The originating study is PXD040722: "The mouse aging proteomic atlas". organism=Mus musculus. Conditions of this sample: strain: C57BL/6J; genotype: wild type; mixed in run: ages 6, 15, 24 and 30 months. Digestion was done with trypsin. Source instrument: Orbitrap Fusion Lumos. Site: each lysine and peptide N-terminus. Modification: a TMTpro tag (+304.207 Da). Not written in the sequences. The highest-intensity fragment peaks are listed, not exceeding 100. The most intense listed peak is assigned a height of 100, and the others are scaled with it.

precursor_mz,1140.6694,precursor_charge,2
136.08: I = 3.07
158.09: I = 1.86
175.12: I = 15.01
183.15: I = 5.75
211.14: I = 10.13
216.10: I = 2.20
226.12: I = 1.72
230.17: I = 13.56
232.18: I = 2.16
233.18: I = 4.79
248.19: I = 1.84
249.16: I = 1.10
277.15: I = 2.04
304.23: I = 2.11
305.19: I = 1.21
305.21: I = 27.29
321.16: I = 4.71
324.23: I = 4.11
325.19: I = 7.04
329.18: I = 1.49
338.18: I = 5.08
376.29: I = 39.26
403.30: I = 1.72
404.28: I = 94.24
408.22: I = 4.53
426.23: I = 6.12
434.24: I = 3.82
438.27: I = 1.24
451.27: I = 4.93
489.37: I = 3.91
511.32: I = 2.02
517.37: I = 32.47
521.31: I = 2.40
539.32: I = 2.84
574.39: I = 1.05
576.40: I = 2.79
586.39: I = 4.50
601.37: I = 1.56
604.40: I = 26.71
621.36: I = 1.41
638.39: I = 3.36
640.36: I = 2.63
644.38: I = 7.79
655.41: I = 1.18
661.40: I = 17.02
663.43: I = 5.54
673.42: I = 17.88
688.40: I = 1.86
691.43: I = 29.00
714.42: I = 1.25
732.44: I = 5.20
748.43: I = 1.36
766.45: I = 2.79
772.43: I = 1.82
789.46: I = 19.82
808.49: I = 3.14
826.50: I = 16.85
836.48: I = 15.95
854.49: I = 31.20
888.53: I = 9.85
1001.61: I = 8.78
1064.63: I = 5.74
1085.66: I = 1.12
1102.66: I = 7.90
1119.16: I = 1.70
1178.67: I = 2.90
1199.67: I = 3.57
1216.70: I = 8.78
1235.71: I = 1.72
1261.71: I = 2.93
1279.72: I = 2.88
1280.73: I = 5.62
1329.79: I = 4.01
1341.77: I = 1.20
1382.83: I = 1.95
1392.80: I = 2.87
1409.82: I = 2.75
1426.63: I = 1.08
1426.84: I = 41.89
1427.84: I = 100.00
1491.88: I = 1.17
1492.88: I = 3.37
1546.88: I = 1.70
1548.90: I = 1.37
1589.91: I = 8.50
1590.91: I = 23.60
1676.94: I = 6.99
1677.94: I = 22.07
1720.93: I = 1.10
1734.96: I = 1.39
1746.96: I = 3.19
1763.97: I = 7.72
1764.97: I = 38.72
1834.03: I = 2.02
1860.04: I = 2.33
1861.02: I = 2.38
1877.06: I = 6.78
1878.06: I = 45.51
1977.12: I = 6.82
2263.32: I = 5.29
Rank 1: VLSSYPINTLVGAPIIYR (high, 99%)
Mods: only the fixed ones | Elemental formula: C101[13C]7H175N23[15N]2O28 | Backbone bonds with an ion: 16 of 17 | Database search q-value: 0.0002 | Taxon: Mus musculus | Residues the ladder does not order: P14-I15
Peak annotations: imm. Y = 136.08; y1-17 = 158.09; y1 = 175.12; internal PI-28 = 183.15; internal PI = 211.14; internal NT = 216.10; internal GAP = 226.12; internal IY-28 = 249.16; internal IY = 277.15; tag ion = 305.21; y2-17 = 321.16; internal PII = 324.23; internal PIN = 325.19; internal INT = 329.18; y2 = 338.18; a1 = 376.29; b1 = 404.28; internal PINT = 426.23; y3-17 = 434.24; y3 = 451.27; a2 = 489.37; b2 = 517.37; internal PINTL = 539.32; a3 = 576.40; b3-18 = 586.39; b3 = 604.40; internal PINTLV = 638.39; y5-17 = 644.38; y5 = 661.40; a4 = 663.43; b4-18 = 673.42; b4 = 691.43; y6 = 732.44; y7-17 = 772.43; y7 = 789.46; a5 = 826.50; b5-18 = 836.48; b5 = 854.49; y8 = 888.53; y9 = 1001.61; b7 = 1064.63; y10 = 1102.66; b8 = 1178.67; y11-17 = 1199.67; y11 = 1216.70; b9-18 = 1261.71; b9 = 1279.72; y12 = 1329.79; b10 = 1392.80; y13-17 = 1409.82; y13 = 1426.84; b11 = 1491.88; b12 = 1548.90; y14 = 1589.91; y15 = 1676.94; y16-17 = 1746.96; y16 = 1763.97; y17-17 = 1860.04; y17 = 1877.06